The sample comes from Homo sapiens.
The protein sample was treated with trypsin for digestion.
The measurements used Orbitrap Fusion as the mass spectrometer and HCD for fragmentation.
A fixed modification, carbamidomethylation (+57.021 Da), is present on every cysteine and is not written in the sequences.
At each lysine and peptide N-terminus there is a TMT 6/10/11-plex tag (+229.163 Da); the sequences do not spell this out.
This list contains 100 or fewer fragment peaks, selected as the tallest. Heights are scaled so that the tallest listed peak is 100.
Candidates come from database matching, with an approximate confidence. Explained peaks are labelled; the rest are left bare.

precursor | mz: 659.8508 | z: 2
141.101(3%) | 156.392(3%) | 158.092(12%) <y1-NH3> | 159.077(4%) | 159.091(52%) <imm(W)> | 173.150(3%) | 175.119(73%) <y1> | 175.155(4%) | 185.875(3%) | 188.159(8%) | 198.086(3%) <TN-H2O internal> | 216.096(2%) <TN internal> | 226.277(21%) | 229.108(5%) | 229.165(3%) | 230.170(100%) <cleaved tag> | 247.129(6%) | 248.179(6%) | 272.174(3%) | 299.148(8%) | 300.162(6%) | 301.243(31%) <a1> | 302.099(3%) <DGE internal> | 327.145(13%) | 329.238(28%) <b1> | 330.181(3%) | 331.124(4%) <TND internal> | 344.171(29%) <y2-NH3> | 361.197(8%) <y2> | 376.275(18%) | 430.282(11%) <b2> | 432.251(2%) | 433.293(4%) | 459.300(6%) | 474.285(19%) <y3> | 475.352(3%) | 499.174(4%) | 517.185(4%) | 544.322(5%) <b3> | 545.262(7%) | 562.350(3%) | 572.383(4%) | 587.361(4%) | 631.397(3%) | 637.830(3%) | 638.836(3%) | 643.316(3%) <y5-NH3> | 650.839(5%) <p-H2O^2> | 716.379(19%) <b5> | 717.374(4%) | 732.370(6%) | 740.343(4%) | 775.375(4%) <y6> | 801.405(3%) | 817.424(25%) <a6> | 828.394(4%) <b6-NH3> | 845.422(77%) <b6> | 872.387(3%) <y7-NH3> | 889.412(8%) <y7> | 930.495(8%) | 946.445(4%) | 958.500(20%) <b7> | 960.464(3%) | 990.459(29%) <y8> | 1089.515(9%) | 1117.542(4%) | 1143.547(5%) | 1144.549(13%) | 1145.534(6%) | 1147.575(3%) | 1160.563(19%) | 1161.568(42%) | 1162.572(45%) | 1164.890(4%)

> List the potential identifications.
VTNDGEIWR
How sure: 0.99
Other candidates: n/a

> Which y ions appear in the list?
y1, y2, y3, y6, y7 and y8.

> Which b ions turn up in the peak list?
b1, b2, b3, b5, b6 and b7.